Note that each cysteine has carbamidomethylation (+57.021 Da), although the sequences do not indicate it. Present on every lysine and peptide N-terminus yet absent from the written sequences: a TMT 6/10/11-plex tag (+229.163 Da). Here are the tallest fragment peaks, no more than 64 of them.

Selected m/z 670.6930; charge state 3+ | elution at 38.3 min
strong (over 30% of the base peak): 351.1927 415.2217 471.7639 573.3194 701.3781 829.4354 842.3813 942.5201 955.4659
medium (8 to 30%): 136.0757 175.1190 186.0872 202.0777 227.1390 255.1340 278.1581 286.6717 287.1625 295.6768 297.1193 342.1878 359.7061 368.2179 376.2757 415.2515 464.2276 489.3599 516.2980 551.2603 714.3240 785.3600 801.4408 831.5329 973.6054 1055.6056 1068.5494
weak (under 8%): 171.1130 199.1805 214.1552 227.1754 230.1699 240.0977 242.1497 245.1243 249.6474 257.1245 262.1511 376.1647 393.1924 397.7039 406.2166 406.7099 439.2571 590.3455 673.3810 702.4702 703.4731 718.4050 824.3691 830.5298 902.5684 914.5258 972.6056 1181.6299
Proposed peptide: GQTGQQLLLGAYSAMSR
Confidence: 0.99
Mods: only the fixed ones
Calculated monoisotopic mass: 2009.0567 Da
Error: +0.2 ppm
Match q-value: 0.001
Order taken from the database: G1-Q2
Fragment assignments: 842.3813 = y8, 829.4354 = b6, 955.4659 = y9, 701.3781 = b5, 942.5201 = b7, 573.3194 = b4, 516.2980 = b3, 1068.5494 = y10, 714.3240 = y6, 785.3600 = y7, 551.2603 = y5, 136.0757 = immonium Y, 175.1190 = y1, 415.2515 = b2, 1055.6056 = b8, 186.0872 = int(GQ), 464.2276 = y4, 801.4408 = a6, 245.1243 = y2-NH3, 673.3810 = a5, 199.1805 = int(LL-CO), 230.1699 = intact tag, 242.1497 = int(QL), 914.5258 = a7, 376.1647 = y3-NH3, 262.1511 = y2, 257.1245 = int(QQ), 824.3691 = y8-H2O, 393.1924 = y3, 227.1754 = int(LL), 1181.6299 = y11, 214.1552 = int(QL-CO), 171.1130 = int(LG)

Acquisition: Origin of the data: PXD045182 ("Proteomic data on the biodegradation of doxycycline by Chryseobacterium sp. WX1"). Biological source: Chryseobacterium sp. P567. Proteolytic enzyme: trypsin. Fragmentation: HCD; instrument: Orbitrap Exploris 480.